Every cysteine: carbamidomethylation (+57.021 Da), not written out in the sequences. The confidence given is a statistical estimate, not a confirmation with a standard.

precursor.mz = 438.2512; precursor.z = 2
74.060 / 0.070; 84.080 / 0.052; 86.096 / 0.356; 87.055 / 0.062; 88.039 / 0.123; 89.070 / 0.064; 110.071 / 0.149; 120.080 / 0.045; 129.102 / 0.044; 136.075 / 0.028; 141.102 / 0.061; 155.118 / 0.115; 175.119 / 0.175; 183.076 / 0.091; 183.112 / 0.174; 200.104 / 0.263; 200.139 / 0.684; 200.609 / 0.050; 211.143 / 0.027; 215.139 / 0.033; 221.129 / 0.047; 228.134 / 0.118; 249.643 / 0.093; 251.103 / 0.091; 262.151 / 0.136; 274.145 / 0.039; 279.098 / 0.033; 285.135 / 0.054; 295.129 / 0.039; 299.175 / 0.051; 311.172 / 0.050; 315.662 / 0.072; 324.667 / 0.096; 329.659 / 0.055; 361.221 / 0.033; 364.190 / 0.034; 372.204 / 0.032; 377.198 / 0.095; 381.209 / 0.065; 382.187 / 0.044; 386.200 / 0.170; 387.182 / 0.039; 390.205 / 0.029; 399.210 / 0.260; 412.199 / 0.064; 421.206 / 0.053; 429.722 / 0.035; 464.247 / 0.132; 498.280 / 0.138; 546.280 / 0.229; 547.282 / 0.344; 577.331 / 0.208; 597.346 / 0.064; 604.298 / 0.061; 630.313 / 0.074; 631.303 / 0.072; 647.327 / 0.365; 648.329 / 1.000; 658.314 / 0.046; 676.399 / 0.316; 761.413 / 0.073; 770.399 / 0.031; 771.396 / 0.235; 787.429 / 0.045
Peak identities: y1 +R (175.119), y2 +S (262.151), y4 +TT (464.247), y5 +L (577.331), y6 +V (676.399), b2 +AQ (200.104), b3 +V (299.175), y7-17 (787.429), b2-17 (183.076), immonium T (74.060), immonium L/I (86.096)
Suggested sequence: AQVLTTSR - 99%
Modifications: none; Precursor mass error: +0.7 ppm; Cleavages seen: 5 of 7; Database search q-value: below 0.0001; From protein: Succinate dehydrogenase [ubiquinone] flavoprotein subunit, mitochondrial (TGME49_215590, A0A125YI83); Protein positions: 435-442; Taxon: Toxoplasma gondii; Neutral mass: 874.488 Da

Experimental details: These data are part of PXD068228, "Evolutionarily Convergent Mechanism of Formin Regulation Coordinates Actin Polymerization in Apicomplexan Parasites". Taxonomy: Toxoplasma gondii ME49. Conditions of this sample: strain: ME49; extract: in-gel tryptic digest. Protease: trypsin. These spectra were measured on Orbitrap Eclipse.